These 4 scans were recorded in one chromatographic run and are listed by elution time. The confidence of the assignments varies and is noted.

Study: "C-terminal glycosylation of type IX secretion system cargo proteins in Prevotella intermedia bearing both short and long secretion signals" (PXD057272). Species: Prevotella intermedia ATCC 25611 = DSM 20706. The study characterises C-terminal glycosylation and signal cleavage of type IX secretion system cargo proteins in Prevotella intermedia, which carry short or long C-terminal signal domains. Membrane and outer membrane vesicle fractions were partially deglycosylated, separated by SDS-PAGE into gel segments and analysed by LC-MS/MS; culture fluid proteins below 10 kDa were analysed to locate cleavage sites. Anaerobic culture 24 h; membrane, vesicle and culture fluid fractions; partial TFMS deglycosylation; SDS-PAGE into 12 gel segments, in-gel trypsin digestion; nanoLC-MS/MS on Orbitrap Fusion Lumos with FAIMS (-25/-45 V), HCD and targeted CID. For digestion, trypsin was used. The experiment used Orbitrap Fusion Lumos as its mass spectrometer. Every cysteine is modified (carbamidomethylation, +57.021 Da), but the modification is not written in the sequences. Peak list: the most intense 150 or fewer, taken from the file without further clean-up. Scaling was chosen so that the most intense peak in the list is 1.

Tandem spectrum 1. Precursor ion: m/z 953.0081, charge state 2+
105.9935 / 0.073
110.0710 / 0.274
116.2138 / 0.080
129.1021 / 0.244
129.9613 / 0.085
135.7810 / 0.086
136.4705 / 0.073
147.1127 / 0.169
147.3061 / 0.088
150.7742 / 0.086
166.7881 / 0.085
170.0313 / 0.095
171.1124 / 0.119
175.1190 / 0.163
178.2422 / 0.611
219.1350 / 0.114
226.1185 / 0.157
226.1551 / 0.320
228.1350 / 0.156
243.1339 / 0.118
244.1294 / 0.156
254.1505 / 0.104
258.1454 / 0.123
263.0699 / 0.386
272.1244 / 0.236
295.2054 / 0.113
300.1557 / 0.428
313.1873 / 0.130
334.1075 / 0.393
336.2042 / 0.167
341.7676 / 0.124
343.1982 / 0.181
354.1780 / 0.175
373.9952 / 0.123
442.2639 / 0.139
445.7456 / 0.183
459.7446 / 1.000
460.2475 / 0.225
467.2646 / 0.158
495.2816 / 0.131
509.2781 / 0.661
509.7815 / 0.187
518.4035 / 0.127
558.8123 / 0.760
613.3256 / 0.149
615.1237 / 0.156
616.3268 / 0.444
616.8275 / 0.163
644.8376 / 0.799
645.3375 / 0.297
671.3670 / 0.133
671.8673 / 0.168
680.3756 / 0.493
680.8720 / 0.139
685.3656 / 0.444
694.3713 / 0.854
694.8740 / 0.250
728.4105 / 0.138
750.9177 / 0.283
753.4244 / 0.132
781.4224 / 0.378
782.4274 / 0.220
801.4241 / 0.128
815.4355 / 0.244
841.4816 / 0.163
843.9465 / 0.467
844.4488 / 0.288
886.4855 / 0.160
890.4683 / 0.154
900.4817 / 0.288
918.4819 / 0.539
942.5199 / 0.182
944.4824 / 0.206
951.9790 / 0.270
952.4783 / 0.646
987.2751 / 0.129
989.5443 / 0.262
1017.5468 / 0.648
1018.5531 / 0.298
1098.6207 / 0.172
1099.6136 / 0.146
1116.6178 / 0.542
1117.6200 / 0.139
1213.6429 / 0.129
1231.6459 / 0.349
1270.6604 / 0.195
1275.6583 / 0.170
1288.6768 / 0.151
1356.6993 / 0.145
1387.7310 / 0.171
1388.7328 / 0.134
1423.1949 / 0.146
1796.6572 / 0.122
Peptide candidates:
- KPQAENIHVVN(+0.98)GVIEGLS (very high, 99%)
What each peak is: 219.14 y2 +LS, 226.16 b2 +KP, 781.42 b7, 918.48 b8 +H, 1017.55 b9 +V, 509.28 b9(2+), 1116.62 b10 +V, 558.81 b10(2+), 1231.65 b11 +N(+0.98), 616.33 b11(2+), 1288.68 b12 +G, 644.84 b12(2+), 1387.73 b13 +V, 694.37 b13(2+), 750.92 b14(2+) +I, 815.44 b15(2+) +E, 843.95 b16(2+) +G, 900.48 b17(2+) +L, 258.15 y3-18, 336.20 b3-18, 1213.64 b11-18, 1270.66 b12-18, 685.37 b13-18(2+), 753.42 a7, 171.11 internal GL, 226.12 internal PQ, 228.14 internal NI, 243.13 internal IE, 272.12 internal VN(+0.98)G, 300.16 internal IEG, 110.07 imm(H), 509.78 b9(2+) 13C, 616.83 b11(2+) 13C, 645.34 b12(2+) 13C, 694.87 b13(2+) 13C, 782.43 b7 13C, 844.45 b16(2+) 13C, 1018.55 b9 13C, 1117.62 b10 13C, 1388.73 b13 13C

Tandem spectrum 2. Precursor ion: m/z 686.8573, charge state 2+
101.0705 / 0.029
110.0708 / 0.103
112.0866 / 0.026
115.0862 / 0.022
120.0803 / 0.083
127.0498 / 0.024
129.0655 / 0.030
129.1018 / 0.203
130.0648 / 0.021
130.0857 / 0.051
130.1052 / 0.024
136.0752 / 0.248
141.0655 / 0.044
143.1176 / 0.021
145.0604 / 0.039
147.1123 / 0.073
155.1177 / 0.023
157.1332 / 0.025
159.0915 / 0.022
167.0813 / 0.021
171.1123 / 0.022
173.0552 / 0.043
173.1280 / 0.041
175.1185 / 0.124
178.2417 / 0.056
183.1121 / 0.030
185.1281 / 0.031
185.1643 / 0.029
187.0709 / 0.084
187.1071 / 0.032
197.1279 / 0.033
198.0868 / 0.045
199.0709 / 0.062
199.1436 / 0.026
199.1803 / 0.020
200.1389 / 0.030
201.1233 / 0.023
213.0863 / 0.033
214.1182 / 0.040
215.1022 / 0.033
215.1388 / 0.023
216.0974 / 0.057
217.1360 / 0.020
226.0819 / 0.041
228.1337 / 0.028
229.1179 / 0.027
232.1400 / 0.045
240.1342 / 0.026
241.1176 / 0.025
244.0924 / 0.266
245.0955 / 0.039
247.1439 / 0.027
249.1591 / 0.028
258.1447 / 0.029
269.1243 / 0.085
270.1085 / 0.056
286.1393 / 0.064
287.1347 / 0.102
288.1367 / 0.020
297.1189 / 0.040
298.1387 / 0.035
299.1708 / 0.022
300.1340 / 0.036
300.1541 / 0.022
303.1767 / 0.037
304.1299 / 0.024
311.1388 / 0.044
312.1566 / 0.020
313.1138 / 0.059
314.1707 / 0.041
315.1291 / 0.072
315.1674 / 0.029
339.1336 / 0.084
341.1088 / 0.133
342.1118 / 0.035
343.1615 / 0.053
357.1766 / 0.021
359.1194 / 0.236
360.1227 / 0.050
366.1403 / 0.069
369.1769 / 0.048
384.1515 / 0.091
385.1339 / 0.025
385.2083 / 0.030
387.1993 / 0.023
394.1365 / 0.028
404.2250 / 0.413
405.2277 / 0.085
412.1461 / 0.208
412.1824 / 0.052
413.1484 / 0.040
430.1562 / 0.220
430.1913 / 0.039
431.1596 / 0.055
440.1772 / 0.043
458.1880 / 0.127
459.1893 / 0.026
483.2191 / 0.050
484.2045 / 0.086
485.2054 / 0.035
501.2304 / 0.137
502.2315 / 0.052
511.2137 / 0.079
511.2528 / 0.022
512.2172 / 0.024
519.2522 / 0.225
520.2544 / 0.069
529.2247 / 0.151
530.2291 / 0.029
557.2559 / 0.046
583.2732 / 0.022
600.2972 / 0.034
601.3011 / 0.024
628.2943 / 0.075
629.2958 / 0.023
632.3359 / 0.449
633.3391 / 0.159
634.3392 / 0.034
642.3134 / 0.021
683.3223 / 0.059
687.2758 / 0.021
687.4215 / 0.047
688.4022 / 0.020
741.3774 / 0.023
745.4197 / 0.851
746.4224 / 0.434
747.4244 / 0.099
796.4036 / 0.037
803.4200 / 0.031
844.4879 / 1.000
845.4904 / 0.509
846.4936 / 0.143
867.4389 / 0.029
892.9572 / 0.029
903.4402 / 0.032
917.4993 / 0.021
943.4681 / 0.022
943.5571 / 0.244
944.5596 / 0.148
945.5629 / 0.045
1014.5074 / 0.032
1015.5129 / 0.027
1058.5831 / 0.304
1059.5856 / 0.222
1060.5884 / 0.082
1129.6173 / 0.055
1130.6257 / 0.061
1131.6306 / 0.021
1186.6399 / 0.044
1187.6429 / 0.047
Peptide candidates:
- AN(+0.98)GADVVIIDTAGR (very high, 98%)
What each peak is: 175.12 y1 +R, 232.14 y2 +G, 303.18 y3 +A, 404.23 y4 +T, 519.25 y5 +D, 632.34 y6 +I, 745.42 y7 +I, 844.49 y8 +V, 943.56 y9 +V, 1058.58 y10 +D, 1129.62 y11 +A, 1186.64 y12 +G, 187.07 b2 +AN(+0.98), 244.09 b3 +G, 315.13 b4 +A, 430.16 b5 +D, 529.22 b6 +V, 628.29 b7 +V, 741.38 b8 +I, 387.20 y4-17, 226.08 b3-18, 297.12 b4-18, 412.15 b5-18, 511.21 b6-18, 216.10 a3, 287.13 a4, 501.23 a6, 600.30 a7, 101.07 internal GA-28, 129.07 internal GA, 145.06 internal N(+0.98)G-28, 173.06 internal N(+0.98)G, 187.11 internal DV-28, 199.14 internal VV, 201.12 internal ID-28, 215.10 internal DV, 229.12 internal ID, 286.14 internal ADV, 314.17 internal DVV, 343.16 internal GADV, 359.12 internal N(+0.98)GAD, 385.21 internal ADVV, 112.09 imm(R-17), 245.10 b3 13C, 288.14 a4 13C, 360.12 internal N(+0.98)GAD 13C, 405.23 y4 13C, 413.15 b5-18 13C, 431.16 b5 13C, 502.23 a6 13C, 512.22 b6-18 13C, 520.25 y5 13C, 530.23 b6 13C, 601.30 a7 13C, 629.30 b7 13C, 633.34 y6 13C, 634.34 y6 13C2, 746.42 y7 13C, 747.42 y7 13C2, 845.49 y8 13C, 846.49 y8 13C2, 944.56 y9 13C, 945.56 y9 13C2, 1059.59 y10 13C, 1060.59 y10 13C2, 1130.63 y11 13C, 1131.63 y11 13C2, 1187.64 y12 13C

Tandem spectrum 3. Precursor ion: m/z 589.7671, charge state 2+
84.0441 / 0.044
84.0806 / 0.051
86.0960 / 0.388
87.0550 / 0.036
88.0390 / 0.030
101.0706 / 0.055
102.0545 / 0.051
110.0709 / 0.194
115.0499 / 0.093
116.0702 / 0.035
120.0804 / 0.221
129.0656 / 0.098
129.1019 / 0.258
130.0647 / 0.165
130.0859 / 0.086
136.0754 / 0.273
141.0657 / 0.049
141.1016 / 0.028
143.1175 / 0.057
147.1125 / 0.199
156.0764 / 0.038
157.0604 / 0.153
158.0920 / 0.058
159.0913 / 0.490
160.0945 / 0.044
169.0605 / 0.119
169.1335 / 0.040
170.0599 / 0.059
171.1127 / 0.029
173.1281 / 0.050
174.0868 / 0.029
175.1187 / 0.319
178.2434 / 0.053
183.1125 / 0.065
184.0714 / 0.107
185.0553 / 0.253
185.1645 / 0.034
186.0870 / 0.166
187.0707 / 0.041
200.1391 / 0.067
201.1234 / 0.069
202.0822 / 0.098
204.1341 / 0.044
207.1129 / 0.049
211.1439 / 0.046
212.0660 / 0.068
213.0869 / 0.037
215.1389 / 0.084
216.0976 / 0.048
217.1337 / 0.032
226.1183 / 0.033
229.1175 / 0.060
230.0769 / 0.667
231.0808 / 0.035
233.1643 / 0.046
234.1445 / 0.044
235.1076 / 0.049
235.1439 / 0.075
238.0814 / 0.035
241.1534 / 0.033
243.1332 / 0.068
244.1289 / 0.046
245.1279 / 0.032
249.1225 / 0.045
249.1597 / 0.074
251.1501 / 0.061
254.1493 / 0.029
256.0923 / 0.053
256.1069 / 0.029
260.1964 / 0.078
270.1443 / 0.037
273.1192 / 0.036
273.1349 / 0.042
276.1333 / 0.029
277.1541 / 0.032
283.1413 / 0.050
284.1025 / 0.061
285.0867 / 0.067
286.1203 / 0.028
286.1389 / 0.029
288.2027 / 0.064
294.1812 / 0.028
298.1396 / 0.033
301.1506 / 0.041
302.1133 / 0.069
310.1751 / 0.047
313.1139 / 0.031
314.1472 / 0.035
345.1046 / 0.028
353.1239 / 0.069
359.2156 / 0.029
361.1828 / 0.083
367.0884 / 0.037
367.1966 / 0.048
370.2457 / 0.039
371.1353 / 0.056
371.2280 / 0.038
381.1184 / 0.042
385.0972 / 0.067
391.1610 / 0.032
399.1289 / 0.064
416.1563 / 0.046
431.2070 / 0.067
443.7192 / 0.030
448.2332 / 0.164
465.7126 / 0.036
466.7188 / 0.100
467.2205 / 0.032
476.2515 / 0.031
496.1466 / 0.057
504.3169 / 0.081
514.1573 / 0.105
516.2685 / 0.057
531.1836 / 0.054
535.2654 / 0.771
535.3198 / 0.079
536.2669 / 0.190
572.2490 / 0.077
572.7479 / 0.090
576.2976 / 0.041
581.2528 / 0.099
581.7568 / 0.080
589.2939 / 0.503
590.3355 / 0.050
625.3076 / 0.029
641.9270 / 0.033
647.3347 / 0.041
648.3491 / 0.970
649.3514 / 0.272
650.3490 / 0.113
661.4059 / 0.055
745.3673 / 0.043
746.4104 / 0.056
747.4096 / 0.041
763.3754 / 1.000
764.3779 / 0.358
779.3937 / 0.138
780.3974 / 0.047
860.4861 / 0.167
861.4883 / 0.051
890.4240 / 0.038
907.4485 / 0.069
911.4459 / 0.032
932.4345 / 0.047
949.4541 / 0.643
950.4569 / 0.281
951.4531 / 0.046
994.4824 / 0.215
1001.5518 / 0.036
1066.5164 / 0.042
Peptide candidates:
- NN(+0.98)WDLSCLR (moderate, 65%)
- N(+0.98)NWDLSCLR (very low, 30%)
The fragments leave the site open.
What each peak is (top candidate): 175.12 y1 +R, 288.20 y2 +L, 448.23 y3 +C, 535.27 y4 +S, 648.35 y5 +L, 763.38 y6 +D, 949.45 y7 +W, 230.08 b2 +NN(+0.98), 416.16 b3 +W, 531.18 b4 +D, 158.09 y1-17, 431.21 y3-17, 745.37 y6-18, 932.43 y7-17, 466.72 y7-17(2+), 212.07 b2-18, 399.13 b3-17, 514.16 b4-17, 87.06 a1, 202.08 a2, 581.25 precursor-17(2+), 173.13 internal LS-28, 183.11 internal LS-18, 201.12 internal LS, 229.12 internal DL, 302.11 internal N(+0.98)W, 86.10 imm(L/I), 88.04 imm(D), 159.09 imm(W), 160.09 imm(W) 13C, 231.08 b2 13C, 467.22 y7-17(2+) 13C, 536.27 y4 13C, 581.76 precursor-17(2+) 13C, 649.35 y5 13C, 650.35 y5 13C2, 764.38 y6 13C, 950.46 y7 13C, 951.45 y7 13C2

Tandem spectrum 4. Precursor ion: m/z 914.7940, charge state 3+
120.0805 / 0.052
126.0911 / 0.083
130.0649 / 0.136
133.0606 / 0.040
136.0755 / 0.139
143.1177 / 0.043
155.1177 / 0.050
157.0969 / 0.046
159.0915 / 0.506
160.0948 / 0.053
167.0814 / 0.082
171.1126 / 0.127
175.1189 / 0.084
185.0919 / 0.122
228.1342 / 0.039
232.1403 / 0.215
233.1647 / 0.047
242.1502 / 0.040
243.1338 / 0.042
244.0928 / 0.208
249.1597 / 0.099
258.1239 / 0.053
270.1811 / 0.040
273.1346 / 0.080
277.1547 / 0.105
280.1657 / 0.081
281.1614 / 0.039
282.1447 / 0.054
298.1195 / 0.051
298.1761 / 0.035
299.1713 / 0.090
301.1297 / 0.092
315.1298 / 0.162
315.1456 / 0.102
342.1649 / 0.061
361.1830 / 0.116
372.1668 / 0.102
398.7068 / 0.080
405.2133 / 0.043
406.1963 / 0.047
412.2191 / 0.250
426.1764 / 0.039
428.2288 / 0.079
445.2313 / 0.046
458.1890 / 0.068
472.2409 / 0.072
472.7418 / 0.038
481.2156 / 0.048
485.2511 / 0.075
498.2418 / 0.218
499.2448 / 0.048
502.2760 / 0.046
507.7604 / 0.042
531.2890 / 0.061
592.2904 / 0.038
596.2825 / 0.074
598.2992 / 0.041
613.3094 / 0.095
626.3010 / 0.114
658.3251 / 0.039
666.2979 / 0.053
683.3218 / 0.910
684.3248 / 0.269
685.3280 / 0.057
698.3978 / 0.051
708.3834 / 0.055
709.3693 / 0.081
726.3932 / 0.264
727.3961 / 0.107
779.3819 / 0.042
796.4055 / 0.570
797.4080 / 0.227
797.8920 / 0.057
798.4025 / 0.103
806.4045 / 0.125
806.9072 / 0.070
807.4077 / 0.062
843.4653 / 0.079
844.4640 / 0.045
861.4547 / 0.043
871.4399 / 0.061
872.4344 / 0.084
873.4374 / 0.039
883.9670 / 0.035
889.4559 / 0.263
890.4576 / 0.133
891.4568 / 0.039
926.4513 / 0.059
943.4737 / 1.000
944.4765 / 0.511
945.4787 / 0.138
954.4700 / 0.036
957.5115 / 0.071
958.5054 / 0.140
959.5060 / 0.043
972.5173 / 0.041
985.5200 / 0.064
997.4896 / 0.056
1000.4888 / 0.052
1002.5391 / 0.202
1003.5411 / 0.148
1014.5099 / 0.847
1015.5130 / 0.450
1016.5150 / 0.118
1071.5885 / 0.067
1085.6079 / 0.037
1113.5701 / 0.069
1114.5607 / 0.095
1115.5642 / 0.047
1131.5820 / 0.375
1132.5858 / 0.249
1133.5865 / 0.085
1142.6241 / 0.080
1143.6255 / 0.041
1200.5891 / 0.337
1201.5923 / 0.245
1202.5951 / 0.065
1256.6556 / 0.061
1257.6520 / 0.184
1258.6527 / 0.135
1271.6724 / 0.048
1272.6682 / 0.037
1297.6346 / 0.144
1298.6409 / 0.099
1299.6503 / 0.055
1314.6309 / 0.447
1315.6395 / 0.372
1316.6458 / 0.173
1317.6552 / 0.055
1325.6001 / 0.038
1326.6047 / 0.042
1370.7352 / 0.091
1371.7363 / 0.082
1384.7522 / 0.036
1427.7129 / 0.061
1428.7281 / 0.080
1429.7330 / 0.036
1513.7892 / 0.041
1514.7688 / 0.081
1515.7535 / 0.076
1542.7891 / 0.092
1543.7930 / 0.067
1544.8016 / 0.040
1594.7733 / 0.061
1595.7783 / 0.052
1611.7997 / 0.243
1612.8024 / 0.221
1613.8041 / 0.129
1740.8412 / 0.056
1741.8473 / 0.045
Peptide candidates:
- (+42.01)-KQWQIYIEPSINWAFLGQHEGR (high, 90%)
What each peak is: 175.12 y1 +R, 232.14 y2 +G, 361.18 y3 +E, 498.24 y4 +H, 626.30 y5 +Q, 683.32 y6 +G, 342.16 y6(2+), 796.41 y7 +L, 398.71 y7(2+), 943.47 y8 +F, 472.24 y8(2+), 1014.51 y9 +A, 507.76 y9(2+), 1200.59 y10 +W, 1314.63 y11 +N, 1427.71 y12 +I, 1611.80 y14 +PS, 806.40 y14(2+), 1740.84 y15 +E, 171.11 b1 +(+42.01)-K, 299.17 b2 +Q, 485.25 b3 +W, 613.31 b4 +Q, 726.39 b5 +I, 889.46 b6 +Y, 445.23 b6(2+), 1002.54 b7 +I, 1131.58 b8 +E, 1542.79 b12, 481.22 y4-17, 666.30 y6-17, 779.38 y7-17, 926.45 y8-17, 997.49 y9-17, 592.29 y10-17(2+), 1594.77 y14-17, 797.89 y14-17(2+), 1000.49 y17-17(2+), 281.16 b2-18, 282.14 b2-17, 596.28 b4-17, 708.38 b5-18, 709.37 b5-17, 871.44 b6-18, 872.43 b6-17, 985.52 b7-17, 1113.57 b8-18, 1114.56 b8-17, 143.12 a1, 698.40 a5, 157.10 internal PS-28, 167.08 internal PS-18, 185.09 internal PS, 228.13 internal IN, 242.15 internal QI, 243.13 internal IE, 249.16 internal IY-28, 258.12 internal WA, 273.13 internal NW-28, 277.15 internal IY, 280.17 internal PSI-18, 298.18 internal PSI, 301.13 internal NW, 315.15 internal QW, 372.17 internal NWA, 405.21 internal QIY, 406.20 internal YIE, 412.22 internal PSIN, 428.23 internal WQI, 598.30 internal PSINW, 120.08 imm(F), 136.08 imm(Y), 159.09 imm(W), 160.09 imm(W) 13C, 472.74 y8(2+) 13C, 499.24 y4 13C, 684.32 y6 13C, 685.33 y6 13C2, 727.40 b5 13C, 797.41 y7 13C, 806.91 y14(2+) 13C, 807.41 y14(2+) 13C2, 873.44 b6-17 13C, 890.46 b6 13C, 891.46 b6 13C2, 944.48 y8 13C, 945.48 y8 13C2, 1003.54 b7 13C, 1015.51 y9 13C, 1016.52 y9 13C2, 1115.56 b8-17 13C, 1132.59 b8 13C, 1133.59 b8 13C2, 1201.59 y10 13C, 1202.60 y10 13C2, 1315.64 y11 13C, 1316.65 y11 13C2, 1317.66 y11 13C3, 1428.73 y12 13C, 1429.73 y12 13C2, 1543.79 b12 13C, 1544.80 b12 13C2, 1595.78 y14-17 13C, 1612.80 y14 13C, 1613.80 y14 13C2, 1741.85 y15 13C